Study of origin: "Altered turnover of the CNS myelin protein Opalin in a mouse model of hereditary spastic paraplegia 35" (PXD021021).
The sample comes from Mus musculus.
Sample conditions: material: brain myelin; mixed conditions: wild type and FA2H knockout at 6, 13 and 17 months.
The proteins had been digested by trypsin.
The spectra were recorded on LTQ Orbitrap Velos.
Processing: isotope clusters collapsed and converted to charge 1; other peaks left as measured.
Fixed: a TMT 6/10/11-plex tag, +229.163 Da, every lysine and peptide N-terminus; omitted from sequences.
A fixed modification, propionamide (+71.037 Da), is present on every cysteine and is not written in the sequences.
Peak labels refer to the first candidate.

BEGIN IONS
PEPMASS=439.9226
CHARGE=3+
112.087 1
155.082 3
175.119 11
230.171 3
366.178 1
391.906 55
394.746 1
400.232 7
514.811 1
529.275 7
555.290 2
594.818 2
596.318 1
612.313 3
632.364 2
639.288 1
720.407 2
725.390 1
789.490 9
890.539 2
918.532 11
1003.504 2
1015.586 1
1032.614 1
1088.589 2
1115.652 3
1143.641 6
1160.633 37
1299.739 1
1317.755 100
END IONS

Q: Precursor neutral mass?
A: That works out to 1316.746 Da: (m/z − 1.00728) × 3.

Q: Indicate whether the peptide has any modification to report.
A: The answer is no.

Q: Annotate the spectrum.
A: 175.119 is y1 +R; 400.232 is y3 +PQ; 529.275 is y4 +E; 789.490 is b3 +SKD; 918.532 is b4 +E; 1015.586 is b5 +P; 1143.641 is b6 +Q; 890.539 is a4; 1115.652 is a6; 1317.755 is prec; 112.087 is imm. R-NH3; 230.171 is intact tag

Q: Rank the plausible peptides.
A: SKDEPQR
Probability correct: 98%

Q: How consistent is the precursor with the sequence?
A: Error +0.4 ppm vs. calculated m/z 439.9224.

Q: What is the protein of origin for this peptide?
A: CD9 antigen (Cd9, P40240), residues 132 to 138.

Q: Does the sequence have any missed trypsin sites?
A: After K2; 1 in total.